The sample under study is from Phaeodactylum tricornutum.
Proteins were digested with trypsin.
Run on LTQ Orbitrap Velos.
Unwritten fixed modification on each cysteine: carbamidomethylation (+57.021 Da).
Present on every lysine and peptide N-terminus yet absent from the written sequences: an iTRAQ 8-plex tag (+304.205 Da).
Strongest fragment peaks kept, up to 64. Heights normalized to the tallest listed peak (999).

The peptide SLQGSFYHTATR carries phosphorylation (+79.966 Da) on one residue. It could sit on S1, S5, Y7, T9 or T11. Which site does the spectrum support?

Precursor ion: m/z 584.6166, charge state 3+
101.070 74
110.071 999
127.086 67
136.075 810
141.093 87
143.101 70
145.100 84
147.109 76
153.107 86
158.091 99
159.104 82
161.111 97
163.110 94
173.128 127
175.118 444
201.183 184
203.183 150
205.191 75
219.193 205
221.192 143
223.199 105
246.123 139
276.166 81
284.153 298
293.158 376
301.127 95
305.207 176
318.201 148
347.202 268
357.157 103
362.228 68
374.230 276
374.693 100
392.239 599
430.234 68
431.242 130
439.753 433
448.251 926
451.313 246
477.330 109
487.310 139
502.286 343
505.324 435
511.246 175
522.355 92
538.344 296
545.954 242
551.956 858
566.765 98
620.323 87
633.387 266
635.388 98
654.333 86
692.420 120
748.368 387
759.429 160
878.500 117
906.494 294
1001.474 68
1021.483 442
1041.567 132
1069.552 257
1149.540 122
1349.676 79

The modification must be on S5, not on Y7, to fit y6^2+ at 374.693 and y6 at 748.368. Modification at S5 explains b1 at 392.239, b2 at 505.324 and b3 at 633.387; modification at S1 does not. y5^2+ at 293.158, y4 at 448.251 and y6 at 748.368: consistent with S5, not with T9. The modified residue is S5: SLQGS[Phospho]FYHTATR.

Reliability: almost certain
Annotation:
175.12 y1
276.17 y2
347.20 y3
448.25 y4
293.16 y5^2+
748.37 y6
374.69 y6^2+
392.24 b1
505.32 b2
633.39 b3
158.09 y1-NH3
430.23 y4-H2O
284.15 y5-H2O^2+
1021.48 y9-H3PO4
511.25 y9-H3PO4^2+
487.31 b2-H2O
759.43 b5-H3PO4
906.49 b6-H3PO4
1069.55 b7-H3PO4
1149.54 b7-H2O
654.33 b9-H3PO4^2+
477.33 a2
551.96 precursor-H3PO4^3+
301.13 YH internal
101.07 imm Q
110.07 imm H
136.08 imm Y